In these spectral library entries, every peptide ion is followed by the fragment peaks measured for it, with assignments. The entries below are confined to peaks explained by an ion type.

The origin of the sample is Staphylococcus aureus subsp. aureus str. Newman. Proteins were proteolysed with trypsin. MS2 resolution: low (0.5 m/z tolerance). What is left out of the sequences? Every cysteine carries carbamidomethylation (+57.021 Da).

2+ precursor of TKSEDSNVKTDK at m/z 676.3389
230.1|8 [b2]
262.2|7 [y2]
491.4|9 [y4]
561.4|34 [b5]
603.5|39 [b11 2+]
667.4|73 [p-H2O 2+]
791.5|36 [y7]
792.5|10 [y7 13C]
861.5|7 [b8]
906.5|12 [y8]
989.6|11 [b9]
1035.8|13 [y9]
1104.7|12 [y10-H2O]
1122.7|100 [y10]
1123.7|22 [y10 13C]
1205.7|17 [b11]
Conf.: 0.99

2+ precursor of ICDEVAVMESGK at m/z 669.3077
274.1|13 [b2]
291.2|4 [y3]
389.3|9 [b3]
402.3|3 [y4-H2O]
420.3|9 [y4]
500.3|3 [b4-H2O]
518.2|13 [b4]
551.3|48 [y5]
589.3|8 [a5]
599.4|3 [b5-H2O]
603.9|4 [y11-H2O 2+]
612.8|28 [y11 2+]
617.3|14 [b5]
650.4|34 [y6]
651.4|11 [y6 13C]
660.3|12 [p-H2O 2+]
688.3|9 [b6]
721.4|79 [y7]
722.6|8 [y7 13C]
787.5|17 [b7]
820.5|34 [y8]
821.6|4 [y8 13C]
918.5|7 [b8]
949.6|21 [y9]
1064.5|100 [y10]
1065.7|6 [y10 13C]
1224.7|14 [y11]
Conf.: 0.99